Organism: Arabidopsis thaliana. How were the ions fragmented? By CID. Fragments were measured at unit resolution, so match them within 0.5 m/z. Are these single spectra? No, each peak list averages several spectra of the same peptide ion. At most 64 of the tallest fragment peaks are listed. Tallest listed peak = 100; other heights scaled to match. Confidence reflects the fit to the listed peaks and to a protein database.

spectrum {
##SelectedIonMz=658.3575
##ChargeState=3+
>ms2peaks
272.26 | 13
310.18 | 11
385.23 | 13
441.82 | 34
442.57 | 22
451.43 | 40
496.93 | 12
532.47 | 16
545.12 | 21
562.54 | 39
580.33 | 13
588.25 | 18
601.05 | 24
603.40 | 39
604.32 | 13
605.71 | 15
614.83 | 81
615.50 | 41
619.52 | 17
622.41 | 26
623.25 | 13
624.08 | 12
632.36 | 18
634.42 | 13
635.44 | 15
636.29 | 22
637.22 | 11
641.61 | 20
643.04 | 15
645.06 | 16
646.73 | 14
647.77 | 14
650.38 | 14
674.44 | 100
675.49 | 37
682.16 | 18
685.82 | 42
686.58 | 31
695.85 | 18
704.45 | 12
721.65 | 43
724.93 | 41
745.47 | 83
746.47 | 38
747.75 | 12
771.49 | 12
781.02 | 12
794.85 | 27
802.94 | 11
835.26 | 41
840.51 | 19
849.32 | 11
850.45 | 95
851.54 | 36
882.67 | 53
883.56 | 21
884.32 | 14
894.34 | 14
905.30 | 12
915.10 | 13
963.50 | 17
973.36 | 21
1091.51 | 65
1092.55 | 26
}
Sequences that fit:
* [iTRAQ8plex]-GEMLDLQHAAAFLPR 99%
Modifications: an iTRAQ 8-plex tag on the N-terminus; Calculated mass: 1972.0507 Da; Bond coverage: 10 of 14; Residues the ladder does not order: G1-M3, L4-D5, P14-R15
Peak assignments: [(674.44, "y6"), (850.45, "b5"), (745.47, "y7"), (614.83, "b8²⁺"), (1091.51, "b7"), (882.67, "y8"), (721.65, "b11²⁺"), (685.82, "b10²⁺"), (451.43, "y12³⁺"), (562.54, "y10²⁺"), (603.40, "y5"), (746.47, "y7 M+1"), (675.49, "y6 M+1"), (441.82, "y8²⁺"), (794.85, "b12²⁺"), (1092.55, "b7 M+1"), (622.41, "b3"), (883.56, "y8 M+1"), (963.50, "b6"), (650.38, "b9²⁺"), (385.23, "y3"), (623.25, "b3 M+1"), (272.26, "y2")]